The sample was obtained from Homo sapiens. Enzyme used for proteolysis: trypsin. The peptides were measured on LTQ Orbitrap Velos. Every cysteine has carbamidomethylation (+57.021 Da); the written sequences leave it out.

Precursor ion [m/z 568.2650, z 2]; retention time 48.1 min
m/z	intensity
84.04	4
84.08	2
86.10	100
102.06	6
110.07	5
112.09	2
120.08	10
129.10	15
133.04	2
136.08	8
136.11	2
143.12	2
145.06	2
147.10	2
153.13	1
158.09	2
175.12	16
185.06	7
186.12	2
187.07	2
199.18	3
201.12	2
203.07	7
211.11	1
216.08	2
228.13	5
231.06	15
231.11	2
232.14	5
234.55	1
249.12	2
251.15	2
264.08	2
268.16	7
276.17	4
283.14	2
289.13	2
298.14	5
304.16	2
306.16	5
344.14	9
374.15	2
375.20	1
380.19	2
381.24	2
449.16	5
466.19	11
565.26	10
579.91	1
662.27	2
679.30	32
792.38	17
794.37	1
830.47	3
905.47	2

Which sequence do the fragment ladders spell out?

With a charge of 2+, the precursor at m/z 568.2650 amounts to 1134.515 Da as a neutral molecule.

y series, reading in from the C-terminus, initial value water plus a proton (19.018):
y1 175.12: +156.10 = R
y2 306.16: +131.04 = M
y3 466.19: +160.03 = C(+57.02)
y4 565.26: +99.07 = V
y5 679.30: +114.04 = N
y6 792.38: +113.08 = L/I
y7 905.47: +113.09 = L/I
Gap between the last y ion and the whole peptide (MH+): 230.05 = a mass that would fit D + D

b series | from N-terminus | start H+ (1.007):
b2 231.06: +230.05 = a mass that would fit D + D
b3 344.14: +113.08 = L/I

Combined: [230.05]LLNVCMR. These steps give only the mass of each gap. Mass does not tell L from I, so L stands for either.

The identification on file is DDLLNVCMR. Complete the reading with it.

230.05 Da is DD, whose residues add up to 230.054.
Calculated mass 1134.516 Da; observed 1134.515 Da.

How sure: 0.99
Marked peaks:
| m/z | ion |
|---|---|
| 86.10 | L/I immonium |
| 112.09 | R-NH3 immonium |
| 133.04 | C(cam) immonium |
| 158.09 | y1-NH3 |
| 175.12 | y1 |
| 203.07 | a2 |
| 228.13 | LN internal |
| 231.06 | b2 |
| 289.13 | y2-NH3 |
| 306.16 | y2 |
| 344.14 | b3 |
| 374.15 | NVC internal |
| 449.16 | y3-NH3 |
| 466.19 | y3 |
| 565.26 | y4 |
| 662.27 | y5-NH3 |
| 679.30 | y5 |
| 792.38 | y6 |
| 905.47 | y7 |